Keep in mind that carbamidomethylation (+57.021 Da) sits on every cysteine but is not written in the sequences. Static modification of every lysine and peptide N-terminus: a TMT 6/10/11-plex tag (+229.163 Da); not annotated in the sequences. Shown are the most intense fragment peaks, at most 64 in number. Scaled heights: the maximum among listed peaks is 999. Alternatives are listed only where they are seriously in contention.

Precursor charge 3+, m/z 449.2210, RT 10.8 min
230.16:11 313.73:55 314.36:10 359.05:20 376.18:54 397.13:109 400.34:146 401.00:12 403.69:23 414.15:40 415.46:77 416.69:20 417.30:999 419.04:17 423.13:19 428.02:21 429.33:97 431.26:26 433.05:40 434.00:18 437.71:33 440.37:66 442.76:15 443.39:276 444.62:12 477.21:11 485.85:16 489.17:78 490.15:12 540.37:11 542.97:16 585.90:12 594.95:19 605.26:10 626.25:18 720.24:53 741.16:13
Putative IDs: {"SCQDHLNSR": 0.99}
Calculated mass: 1344.6407 Da
Share of listed intensity explained: 26%
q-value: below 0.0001
Taxon: Mus musculus
Observed mass: 1344.641 Da
Fragment assignments:
376.18	y3
489.17	y4
313.73	y5^2+
720.24	b4
429.33	b5^2+
359.05	y3-NH3
443.39	precursor-H2O^3+
490.15	y4 iso1

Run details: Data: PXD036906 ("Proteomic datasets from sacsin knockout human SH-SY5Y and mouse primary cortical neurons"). This sample is of Mus musculus origin. Enzyme used for proteolysis: trypsin. Fragmented using CID. Low-resolution MS/MS; allow 0.5 m/z on fragment masses.